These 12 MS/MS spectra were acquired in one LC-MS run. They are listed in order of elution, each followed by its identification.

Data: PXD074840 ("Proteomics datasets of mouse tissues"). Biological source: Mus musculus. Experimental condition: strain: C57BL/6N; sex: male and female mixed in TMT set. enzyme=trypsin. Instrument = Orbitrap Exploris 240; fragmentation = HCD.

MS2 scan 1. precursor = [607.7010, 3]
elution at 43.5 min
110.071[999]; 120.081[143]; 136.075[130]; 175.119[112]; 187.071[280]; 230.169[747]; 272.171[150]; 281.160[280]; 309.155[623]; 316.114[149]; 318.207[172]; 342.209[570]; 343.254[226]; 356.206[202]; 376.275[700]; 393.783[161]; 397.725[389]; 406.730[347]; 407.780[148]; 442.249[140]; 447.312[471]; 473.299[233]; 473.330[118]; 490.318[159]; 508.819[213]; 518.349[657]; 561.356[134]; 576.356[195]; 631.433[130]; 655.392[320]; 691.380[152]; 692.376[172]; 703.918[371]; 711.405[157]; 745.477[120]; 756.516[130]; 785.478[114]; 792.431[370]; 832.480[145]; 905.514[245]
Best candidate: (+229.16)-K(+229.16)NIMALSDGGK(+229.16) (90%)
Elemental formula: C71[13C]12H144N17[15N]3O22S
Backbone bonds with an ion: 6 of 10
Protein: Calbindin (Calb1, P12658)
Neutral mass: 1820.081 Da
Explained peaks:
110.071[999] <?>; 120.081[143] <?>; 136.075[130] <?>; 175.119[112] <?>; 187.071[280] <?>; 230.169[747] <tag ion>; 272.171[150] <?>; 281.160[280] <?>; 309.155[623] <?>; 316.114[149] <?>; 318.207[172] <?>; 342.209[570] <?>; 343.254[226] <?>; 356.206[202] <?>; 376.275[700] <y(1)>; 393.783[161] <?>; 397.725[389] <?>; 406.730[347] <?>; 407.780[148] <b(3)²⁺>; 442.249[140] <?>; 447.312[471] <?>; 473.299[233] <b(4)²⁺>; 473.330[118] <?>; 490.318[159] <y(3)>; 508.819[213] <b(5)²⁺>; 518.349[657] <?>; 561.356[134] <?>; 576.356[195] <?>; 631.433[130] <?>; 655.392[320] <?>; 691.380[152] <?>; 692.376[172] <y(5)>; 703.918[371] <?>; 711.405[157] <?>; 745.477[120] <?>; 756.516[130] <?>; 785.478[114] <?>; 792.431[370] <?>; 832.480[145] <?>; 905.514[245] <?>

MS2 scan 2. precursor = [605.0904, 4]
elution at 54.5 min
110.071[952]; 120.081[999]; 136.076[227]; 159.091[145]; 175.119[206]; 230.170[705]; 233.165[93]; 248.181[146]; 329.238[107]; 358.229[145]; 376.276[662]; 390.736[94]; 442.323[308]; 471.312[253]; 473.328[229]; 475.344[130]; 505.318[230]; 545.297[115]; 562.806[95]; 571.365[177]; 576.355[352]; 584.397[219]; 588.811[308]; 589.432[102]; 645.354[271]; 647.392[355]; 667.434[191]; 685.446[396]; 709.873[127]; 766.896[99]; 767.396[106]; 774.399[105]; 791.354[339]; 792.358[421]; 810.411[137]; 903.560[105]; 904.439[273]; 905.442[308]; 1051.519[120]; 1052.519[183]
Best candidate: (+229.16)-QLLTLSNELSQARDENK(+229.16) (98%)
Elemental formula: C97[13C]8H179N27[15N]2O35
Backbone bonds with an ion: 11 of 16
Protein: Ezrin (Ezr, P26040)
Neutral mass: 2416.332 Da
Explained peaks:
110.071[952] <?>; 120.081[999] <?>; 136.076[227] <?>; 159.091[145] <?>; 175.119[206] <?>; 230.170[705] <tag ion>; 233.165[93] <?>; 248.181[146] <?>; 329.238[107] <?>; 358.229[145] <b(1)>; 376.276[662] <y(1)>; 390.736[94] <?>; 442.323[308] <?>; 471.312[253] <b(2)>; 473.328[229] <?>; 475.344[130] <?>; 505.318[230] <?>; 545.297[115] <y(7)²⁺>; 562.806[95] <?>; 571.365[177] <?>; 576.355[352] <?>; 584.397[219] <b(3)>; 588.811[308] <y(8)²⁺>; 589.432[102] <?>; 645.354[271] <y(9)²⁺>; 647.392[355] <?>; 667.434[191] <b(4)-H2O>; 685.446[396] <b(4)>; 709.873[127] <y(10)²⁺>; 766.896[99] <y(11)²⁺>; 767.396[106] <y(11)²⁺+i>; 774.399[105] <?>; 791.354[339] <?>; 792.358[421] <?>; 810.411[137] <y(12)²⁺>; 903.560[105] <?>; 904.439[273] <?>; 905.442[308] <?>; 1051.519[120] <?>; 1052.519[183] <?>

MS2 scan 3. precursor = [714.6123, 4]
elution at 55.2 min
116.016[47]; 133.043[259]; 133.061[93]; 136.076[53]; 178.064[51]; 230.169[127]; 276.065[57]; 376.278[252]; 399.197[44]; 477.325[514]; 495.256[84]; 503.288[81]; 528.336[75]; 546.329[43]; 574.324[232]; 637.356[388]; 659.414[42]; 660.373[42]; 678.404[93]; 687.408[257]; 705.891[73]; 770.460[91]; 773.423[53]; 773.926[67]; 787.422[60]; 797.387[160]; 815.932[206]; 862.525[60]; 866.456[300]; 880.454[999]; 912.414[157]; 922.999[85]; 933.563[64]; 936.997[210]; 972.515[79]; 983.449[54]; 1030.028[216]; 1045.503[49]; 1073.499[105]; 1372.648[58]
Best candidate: (+229.16)-LC(+57.02)AIPNLRENYGELADC(+57.02)C(+57.02)TK(+229.16) (99%)
Elemental formula: C115[13C]8H201N31[15N]2O38S3
Backbone bonds with an ion: 13 of 19
Protein: Albumin (Alb, P07724)
Neutral mass: 2854.420 Da
Explained peaks:
116.016[47] <?>; 133.043[259] <imm(C(cam))>; 133.061[93] <?>; 136.076[53] <imm(Y)>; 178.064[51] <?>; 230.169[127] <tag ion>; 276.065[57] <int(DC(+57.02))>; 376.278[252] <y(1)>; 399.197[44] <y(4)²⁺>; 477.325[514] <y(2)>; 495.256[84] <?>; 503.288[81] <b(2)>; 528.336[75] <?>; 546.329[43] <a(3)>; 574.324[232] <b(3)>; 637.356[388] <y(3)>; 659.414[42] <a(4)>; 660.373[42] <?>; 678.404[93] <?>; 687.408[257] <b(4)>; 705.891[73] <b(10)²⁺>; 770.460[91] <?>; 773.423[53] <?>; 773.926[67] <?>; 787.422[60] <b(11)²⁺>; 797.387[160] <y(4)>; 815.932[206] <b(12)²⁺>; 862.525[60] <?>; 866.456[300] <?>; 880.454[999] <b(13)²⁺>; 912.414[157] <y(5)>; 922.999[85] <?>; 933.563[64] <?>; 936.997[210] <b(14)²⁺>; 972.515[79] <b(15)²⁺>; 983.449[54] <y(6)>; 1030.028[216] <b(16)²⁺>; 1045.503[49] <?>; 1073.499[105] <?>; 1372.648[58] <?>

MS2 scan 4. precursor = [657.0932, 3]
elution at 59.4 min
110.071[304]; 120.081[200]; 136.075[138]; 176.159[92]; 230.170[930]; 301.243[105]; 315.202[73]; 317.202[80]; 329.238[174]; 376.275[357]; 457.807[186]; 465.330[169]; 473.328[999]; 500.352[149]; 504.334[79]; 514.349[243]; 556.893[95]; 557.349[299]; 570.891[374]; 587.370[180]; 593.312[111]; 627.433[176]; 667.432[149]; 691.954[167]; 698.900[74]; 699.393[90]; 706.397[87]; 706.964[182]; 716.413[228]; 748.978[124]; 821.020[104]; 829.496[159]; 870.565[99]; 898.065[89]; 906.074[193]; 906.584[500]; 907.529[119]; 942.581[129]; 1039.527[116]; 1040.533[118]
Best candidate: (+229.16)-VLDK(+229.16)ILIENPK(+229.16) (99%)
Elemental formula: C83[13C]12H164N17[15N]3O23
Backbone bonds with an ion: 9 of 10
Protein: N-acetyltaurine hydrolase (Pter, Q60866)
Neutral mass: 1968.258 Da
Explained peaks:
110.071[304] <?>; 120.081[200] <?>; 136.075[138] <?>; 176.159[92] <?>; 230.170[930] <tag ion>; 301.243[105] <a(1)>; 315.202[73] <?>; 317.202[80] <?>; 329.238[174] <b(1)>; 376.275[357] <y(1)>; 457.807[186] <b(4)²⁺>; 465.330[169] <?>; 473.328[999] <y(2)>; 500.352[149] <?>; 504.334[79] <?>; 514.349[243] <b(5)²⁺>; 556.893[95] <?>; 557.349[299] <b(3)>; 570.891[374] <b(6)²⁺>; 587.370[180] <y(3)>; 593.312[111] <?>; 627.433[176] <b(7)²⁺>; 667.432[149] <?>; 691.954[167] <b(8)²⁺>; 698.900[74] <?>; 699.393[90] <y(4)-NH3>; 706.397[87] <?>; 706.964[182] <y(8)²⁺>; 716.413[228] <y(4)>; 748.978[124] <b(9)²⁺>; 821.020[104] <y(10)²⁺>; 829.496[159] <y(5)>; 870.565[99] <?>; 898.065[89] <?>; 906.074[193] <?>; 906.584[500] <?>; 907.529[119] <?>; 942.581[129] <y(6)>; 1039.527[116] <?>; 1040.533[118] <?>

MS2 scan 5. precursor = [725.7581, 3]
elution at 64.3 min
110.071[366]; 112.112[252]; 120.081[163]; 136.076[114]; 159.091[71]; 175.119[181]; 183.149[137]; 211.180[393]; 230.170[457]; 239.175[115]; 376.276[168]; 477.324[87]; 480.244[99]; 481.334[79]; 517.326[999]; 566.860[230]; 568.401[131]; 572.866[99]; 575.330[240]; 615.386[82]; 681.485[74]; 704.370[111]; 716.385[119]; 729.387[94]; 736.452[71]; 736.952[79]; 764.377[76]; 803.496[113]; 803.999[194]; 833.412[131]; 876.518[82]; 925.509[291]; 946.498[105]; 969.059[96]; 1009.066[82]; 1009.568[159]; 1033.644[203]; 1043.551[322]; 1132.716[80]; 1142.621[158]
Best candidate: (+229.16)-LK(+229.16)AFDVPIEEGPVFR (99%)
Elemental formula: C97[13C]8H165N21[15N]2O26
Backbone bonds with an ion: 7 of 14
Protein: Glyoxalase domain-containing protein 5 (Glod5, Q9D8I3)
Neutral mass: 2174.252 Da
Explained peaks:
110.071[366] <?>; 112.112[252] <?>; 120.081[163] <imm(F)>; 136.076[114] <?>; 159.091[71] <?>; 175.119[181] <y(1)>; 183.149[137] <?>; 211.180[393] <?>; 230.170[457] <tag ion>; 239.175[115] <?>; 376.276[168] <?>; 477.324[87] <?>; 480.244[99] <?>; 481.334[79] <?>; 517.326[999] <b(5)²⁺>; 566.860[230] <b(6)²⁺>; 568.401[131] <?>; 572.866[99] <?>; 575.330[240] <y(5)>; 615.386[82] <b(7)²⁺>; 681.485[74] <?>; 704.370[111] <y(6)>; 716.385[119] <?>; 729.387[94] <?>; 736.452[71] <b(9)²⁺>; 736.952[79] <b(9)²⁺+i>; 764.377[76] <?>; 803.496[113] <?>; 803.999[194] <?>; 833.412[131] <y(7)>; 876.518[82] <?>; 925.509[291] <?>; 946.498[105] <y(8)>; 969.059[96] <?>; 1009.066[82] <?>; 1009.568[159] <?>; 1033.644[203] <b(5)>; 1043.551[322] <y(9)>; 1132.716[80] <b(6)>; 1142.621[158] <y(10)>

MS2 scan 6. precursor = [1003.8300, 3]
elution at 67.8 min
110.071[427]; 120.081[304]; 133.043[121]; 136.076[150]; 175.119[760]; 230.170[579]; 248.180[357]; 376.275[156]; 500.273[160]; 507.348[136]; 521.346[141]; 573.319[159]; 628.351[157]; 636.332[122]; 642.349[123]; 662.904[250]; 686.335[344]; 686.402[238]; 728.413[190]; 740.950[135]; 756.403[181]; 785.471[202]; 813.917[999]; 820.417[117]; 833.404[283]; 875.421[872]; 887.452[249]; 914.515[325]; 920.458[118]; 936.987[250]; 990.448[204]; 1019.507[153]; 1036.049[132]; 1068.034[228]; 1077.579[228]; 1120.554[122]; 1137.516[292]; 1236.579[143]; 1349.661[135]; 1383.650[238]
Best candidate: (+229.16)-AQALDRDGNLVEDFVFDGGTGEIADR (90%)
Elemental formula: C126[13C]4H202N35[15N]O46
Backbone bonds with an ion: 10 of 25
Protein: L-2-hydroxyglutarate dehydrogenase, mitochondrial (L2hgdh, Q91YP0)
Neutral mass: 3008.468 Da
Explained peaks:
110.071[427] <?>; 120.081[304] <imm(F)>; 133.043[121] <?>; 136.076[150] <?>; 175.119[760] <y(1)>; 230.170[579] <tag ion>; 248.180[357] <?>; 376.275[156] <?>; 500.273[160] <b(7)²⁺>; 507.348[136] <?>; 521.346[141] <?>; 573.319[159] <?>; 628.351[157] <?>; 636.332[122] <?>; 642.349[123] <b(10)²⁺>; 662.904[250] <?>; 686.335[344] <?>; 686.402[238] <?>; 728.413[190] <b(5)>; 740.950[135] <?>; 756.403[181] <b(12)²⁺>; 785.471[202] <?>; 813.917[999] <b(13)²⁺>; 820.417[117] <?>; 833.404[283] <?>; 875.421[872] <y(9)>; 887.452[249] <b(14)²⁺>; 914.515[325] <?>; 920.458[118] <?>; 936.987[250] <b(15)²⁺>; 990.448[204] <y(10)>; 1019.507[153] <?>; 1036.049[132] <?>; 1068.034[228] <b(17)²⁺>; 1077.579[228] <?>; 1120.554[122] <?>; 1137.516[292] <y(11)>; 1236.579[143] <y(12)>; 1349.661[135] <?>; 1383.650[238] <y(13)>

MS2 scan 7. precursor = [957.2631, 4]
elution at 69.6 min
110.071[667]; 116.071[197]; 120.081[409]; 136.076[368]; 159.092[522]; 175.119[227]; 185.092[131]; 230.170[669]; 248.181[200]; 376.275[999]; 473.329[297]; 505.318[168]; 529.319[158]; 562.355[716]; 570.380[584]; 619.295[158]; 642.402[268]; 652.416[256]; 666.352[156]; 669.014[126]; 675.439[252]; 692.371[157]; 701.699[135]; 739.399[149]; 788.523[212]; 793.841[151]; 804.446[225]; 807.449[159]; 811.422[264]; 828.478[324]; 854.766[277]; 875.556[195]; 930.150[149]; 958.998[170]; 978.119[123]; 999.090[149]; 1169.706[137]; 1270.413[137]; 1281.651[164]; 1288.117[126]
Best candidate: (+229.16)-EFIANHPDYK(+229.16)QDSVITDEINYSLIWK(+229.16) (90%)
Elemental formula: C168[13C]12H272N37[15N]3O51
Backbone bonds with an ion: 11 of 25
Protein: Glutamate--cysteine ligase catalytic subunit (Gclc, P97494)
Neutral mass: 3825.023 Da
Explained peaks:
110.071[667] <imm(H)>; 116.071[197] <?>; 120.081[409] <imm(F)>; 136.076[368] <imm(Y)>; 159.092[522] <imm(W)>; 175.119[227] <?>; 185.092[131] <?>; 230.170[669] <tag ion>; 248.181[200] <?>; 376.275[999] <y(1)>; 473.329[297] <?>; 505.318[168] <?>; 529.319[158] <?>; 562.355[716] <y(2)>; 570.380[584] <?>; 619.295[158] <?>; 642.402[268] <?>; 652.416[256] <?>; 666.352[156] <?>; 669.014[126] <?>; 675.439[252] <y(3)>; 692.371[157] <?>; 701.699[135] <b(14)³⁺>; 739.399[149] <b(15)³⁺>; 788.523[212] <y(4)>; 793.841[151] <?>; 804.446[225] <b(5)>; 807.449[159] <?>; 811.422[264] <b(17)³⁺>; 828.478[324] <?>; 854.766[277] <?>; 875.556[195] <y(5)>; 930.150[149] <b(20)³⁺>; 958.998[170] <b(12)²⁺>; 978.119[123] <?>; 999.090[149] <?>; 1169.706[137] <?>; 1270.413[137] <?>; 1281.651[164] <?>; 1288.117[126] <?>

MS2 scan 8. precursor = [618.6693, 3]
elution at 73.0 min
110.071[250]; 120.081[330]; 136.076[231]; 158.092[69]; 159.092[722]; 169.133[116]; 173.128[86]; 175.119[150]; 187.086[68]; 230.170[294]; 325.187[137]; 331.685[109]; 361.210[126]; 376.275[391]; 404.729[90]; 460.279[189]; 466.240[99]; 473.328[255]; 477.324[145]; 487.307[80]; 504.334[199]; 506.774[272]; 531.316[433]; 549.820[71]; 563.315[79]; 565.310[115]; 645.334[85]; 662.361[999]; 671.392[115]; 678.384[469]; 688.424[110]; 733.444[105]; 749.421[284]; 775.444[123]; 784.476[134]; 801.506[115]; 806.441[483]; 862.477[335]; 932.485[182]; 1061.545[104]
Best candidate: (+229.16)-MVAFAGWSLPVQYR (99%)
Elemental formula: C85[13C]4H133N20[15N]O20S
Backbone bonds with an ion: 12 of 13
Protein: Aminomethyltransferase, mitochondrial (Amt, Q8CFA2)
Neutral mass: 1852.986 Da
Explained peaks:
110.071[250] <?>; 120.081[330] <imm(F)>; 136.076[231] <imm(Y)>; 158.092[69] <y(1)-NH3>; 159.092[722] <imm(W)>; 169.133[116] <?>; 173.128[86] <?>; 175.119[150] <y(1)>; 187.086[68] <?>; 230.170[294] <tag ion>; 325.187[137] <int(PVQ)>; 331.685[109] <y(5)²⁺>; 361.210[126] <b(1)>; 376.275[391] <?>; 404.729[90] <?>; 460.279[189] <b(2)>; 466.240[99] <y(3)>; 473.328[255] <?>; 477.324[145] <?>; 487.307[80] <?>; 504.334[199] <?>; 506.774[272] <?>; 531.316[433] <b(3)>; 549.820[71] <?>; 563.315[79] <?>; 565.310[115] <y(4)>; 645.334[85] <y(5)-NH3>; 662.361[999] <y(5)>; 671.392[115] <?>; 678.384[469] <b(4)>; 688.424[110] <?>; 733.444[105] <?>; 749.421[284] <b(5)>; 775.444[123] <y(6)>; 784.476[134] <?>; 801.506[115] <?>; 806.441[483] <b(6)>; 862.477[335] <y(7)>; 932.485[182] <?>; 1061.545[104] <b(8)-H2O>

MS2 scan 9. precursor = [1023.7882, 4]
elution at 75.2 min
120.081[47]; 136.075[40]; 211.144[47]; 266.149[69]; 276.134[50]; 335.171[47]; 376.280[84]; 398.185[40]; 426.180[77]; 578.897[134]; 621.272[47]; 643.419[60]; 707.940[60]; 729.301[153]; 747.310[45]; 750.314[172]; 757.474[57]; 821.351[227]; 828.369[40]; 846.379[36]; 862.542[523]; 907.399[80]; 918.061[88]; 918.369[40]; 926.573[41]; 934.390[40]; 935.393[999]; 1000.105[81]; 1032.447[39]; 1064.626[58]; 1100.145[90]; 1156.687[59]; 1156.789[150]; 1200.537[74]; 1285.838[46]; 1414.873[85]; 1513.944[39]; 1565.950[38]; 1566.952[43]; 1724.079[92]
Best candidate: (+229.16)-C(+57.02)C(+57.02)AEANPPAC(+57.02)YGTVLAEFQPLVEEPK(+229.16)NLVK(+229.16) (99%)
Elemental formula: C173[13C]12H294N41[15N]3O53S3
Backbone bonds with an ion: 17 of 29
Protein: Albumin (Alb, P07724)
Neutral mass: 4091.124 Da
Explained peaks:
120.081[47] <imm(F)>; 136.075[40] <imm(Y)>; 211.144[47] <int(PL)>; 266.149[69] <int(PPA)>; 276.134[50] <int(FQ)>; 335.171[47] <?>; 376.280[84] <y(1)>; 398.185[40] <?>; 426.180[77] <int(PPAC(+57.02))>; 578.897[134] <y(6)²⁺>; 621.272[47] <b(3)>; 643.419[60] <y(7)²⁺>; 707.940[60] <y(8)²⁺>; 729.301[153] <?>; 747.310[45] <?>; 750.314[172] <b(4)>; 757.474[57] <y(9)²⁺>; 821.351[227] <b(5)>; 828.369[40] <?>; 846.379[36] <?>; 862.542[523] <y(11)²⁺>; 907.399[80] <a(6)>; 918.061[88] <y(12)-NH3²⁺>; 918.369[40] <b(6)-NH3>; 926.573[41] <y(12)²⁺>; 934.390[40] <?>; 935.393[999] <b(6)>; 1000.105[81] <y(13)²⁺>; 1032.447[39] <b(7)>; 1064.626[58] <y(14)²⁺>; 1100.145[90] <y(15)²⁺>; 1156.687[59] <y(16)²⁺>; 1156.789[150] <y(6)>; 1200.537[74] <b(9)>; 1285.838[46] <y(7)>; 1414.873[85] <y(8)>; 1513.944[39] <y(9)>; 1565.950[38] <?>; 1566.952[43] <?>; 1724.079[92] <y(11)>

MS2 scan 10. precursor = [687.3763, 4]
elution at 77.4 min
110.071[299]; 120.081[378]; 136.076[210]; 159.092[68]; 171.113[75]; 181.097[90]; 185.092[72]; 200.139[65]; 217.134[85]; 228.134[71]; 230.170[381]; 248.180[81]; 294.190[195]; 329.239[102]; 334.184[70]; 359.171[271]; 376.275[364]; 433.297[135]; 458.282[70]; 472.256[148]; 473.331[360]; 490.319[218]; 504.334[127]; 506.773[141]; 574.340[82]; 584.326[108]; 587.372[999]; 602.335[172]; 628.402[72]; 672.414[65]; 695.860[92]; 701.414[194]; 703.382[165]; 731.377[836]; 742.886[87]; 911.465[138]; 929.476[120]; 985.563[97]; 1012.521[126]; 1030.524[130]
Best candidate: (+229.16)-VEGSEPTTPFNLFIGNLNPNK(+229.16) (99%)
Elemental formula: C119[13C]8H198N28[15N]2O37
Backbone bonds with an ion: 11 of 20
Protein: Nucleolin (Ncl, P09405)
Neutral mass: 2745.476 Da
Explained peaks:
110.071[299] <?>; 120.081[378] <imm(F)>; 136.076[210] <?>; 159.092[68] <?>; 171.113[75] <int(IG)>; 181.097[90] <?>; 185.092[72] <?>; 200.139[65] <int(NL-CO)>; 217.134[85] <?>; 228.134[71] <int(NL)>; 230.170[381] <tag ion>; 248.180[81] <?>; 294.190[195] <y(3)²⁺>; 329.239[102] <b(1)>; 334.184[70] <?>; 359.171[271] <int(PFN)>; 376.275[364] <y(1)>; 433.297[135] <?>; 458.282[70] <b(2)>; 472.256[148] <int(PFNL)>; 473.331[360] <?>; 490.319[218] <y(2)>; 504.334[127] <?>; 506.773[141] <?>; 574.340[82] <a(4)>; 584.326[108] <b(4)-H2O>; 587.372[999] <y(3)>; 602.335[172] <b(4)>; 628.402[72] <?>; 672.414[65] <?>; 695.860[92] <?>; 701.414[194] <y(4)>; 703.382[165] <a(5)>; 731.377[836] <b(5)>; 742.886[87] <?>; 911.465[138] <b(7)-H2O>; 929.476[120] <b(7)>; 985.563[97] <y(7)>; 1012.521[126] <b(8)-H2O>; 1030.524[130] <b(8)>

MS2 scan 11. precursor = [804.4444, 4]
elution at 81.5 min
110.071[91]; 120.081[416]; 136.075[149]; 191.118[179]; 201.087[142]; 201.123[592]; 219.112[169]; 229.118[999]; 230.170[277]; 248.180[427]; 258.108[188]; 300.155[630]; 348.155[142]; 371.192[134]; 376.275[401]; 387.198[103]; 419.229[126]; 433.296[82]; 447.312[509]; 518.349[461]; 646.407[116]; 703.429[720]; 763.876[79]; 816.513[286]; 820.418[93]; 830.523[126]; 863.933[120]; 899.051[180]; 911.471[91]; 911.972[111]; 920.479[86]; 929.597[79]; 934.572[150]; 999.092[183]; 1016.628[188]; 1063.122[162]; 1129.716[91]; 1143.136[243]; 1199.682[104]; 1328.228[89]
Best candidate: (+229.16)-VEAFLGAELC(+57.02)QEAHSTILSILGQAAK(+229.16) (90%)
Elemental formula: C137[13C]8H238N34[15N]2O43S
Backbone bonds with an ion: 9 of 25
Protein: Glutathione S-transferase theta-2 (Gstt2, Q61133)
Neutral mass: 3213.748 Da
Explained peaks:
110.071[91] <imm(H)>; 120.081[416] <imm(F)>; 136.075[149] <?>; 191.118[179] <?>; 201.087[142] <?>; 201.123[592] <?>; 219.112[169] <?>; 229.118[999] <?>; 230.170[277] <tag ion>; 248.180[427] <?>; 258.108[188] <int(GAE)>; 300.155[630] <?>; 348.155[142] <int(EAF)>; 371.192[134] <int(LGAE)>; 376.275[401] <y(1)>; 387.198[103] <?>; 419.229[126] <?>; 433.296[82] <?>; 447.312[509] <y(2)>; 518.349[461] <y(3)>; 646.407[116] <y(4)>; 703.429[720] <y(5)>; 763.876[79] <?>; 816.513[286] <y(6)>; 820.418[93] <?>; 830.523[126] <?>; 863.933[120] <?>; 899.051[180] <?>; 911.471[91] <?>; 911.972[111] <?>; 920.479[86] <?>; 929.597[79] <y(7)>; 934.572[150] <?>; 999.092[183] <?>; 1016.628[188] <y(8)>; 1063.122[162] <?>; 1129.716[91] <y(9)>; 1143.136[243] <?>; 1199.682[104] <?>; 1328.228[89] <?>

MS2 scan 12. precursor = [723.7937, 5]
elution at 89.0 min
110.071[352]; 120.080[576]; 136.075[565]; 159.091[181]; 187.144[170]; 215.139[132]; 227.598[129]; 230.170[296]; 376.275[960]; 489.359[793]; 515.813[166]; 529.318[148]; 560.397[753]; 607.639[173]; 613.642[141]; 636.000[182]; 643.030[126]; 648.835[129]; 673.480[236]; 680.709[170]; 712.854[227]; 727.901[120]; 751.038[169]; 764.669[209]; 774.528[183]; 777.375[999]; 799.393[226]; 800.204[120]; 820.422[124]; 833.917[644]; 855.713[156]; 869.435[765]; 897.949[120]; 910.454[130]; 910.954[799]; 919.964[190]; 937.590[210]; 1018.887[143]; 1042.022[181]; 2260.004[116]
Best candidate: (+229.16)-LADLMEQHQEELATIEALDAGAVYTLALK(+229.16) (90%)
Elemental formula: C155[13C]8H266N36[15N]2O51S
Backbone bonds with an ion: 12 of 28
Protein: Cytosolic 10-formyltetrahydrofolate dehydrogenase (Aldh1l1, Q8R0Y6)
Neutral mass: 3613.932 Da
Explained peaks:
110.071[352] <imm(H)>; 120.080[576] <?>; 136.075[565] <imm(Y)>; 159.091[181] <?>; 187.144[170] <int(TI-CO)>; 215.139[132] <int(TI)>; 227.598[129] <?>; 230.170[296] <tag ion>; 376.275[960] <y(1)>; 489.359[793] <y(2)>; 515.813[166] <?>; 529.318[148] <b(3)>; 560.397[753] <y(3)>; 607.639[173] <?>; 613.642[141] <?>; 636.000[182] <?>; 643.030[126] <?>; 648.835[129] <?>; 673.480[236] <y(4)>; 680.709[170] <?>; 712.854[227] <b(10)²⁺>; 727.901[120] <?>; 751.038[169] <?>; 764.669[209] <?>; 774.528[183] <y(5)>; 777.375[999] <b(11)²⁺>; 799.393[226] <?>; 800.204[120] <?>; 820.422[124] <?>; 833.917[644] <b(12)²⁺>; 855.713[156] <?>; 869.435[765] <b(13)²⁺>; 897.949[120] <?>; 910.454[130] <?>; 910.954[799] <b(14)-H2O²⁺>; 919.964[190] <b(14)²⁺>; 937.590[210] <y(6)>; 1018.887[143] <?>; 1042.022[181] <?>; 2260.004[116] <?>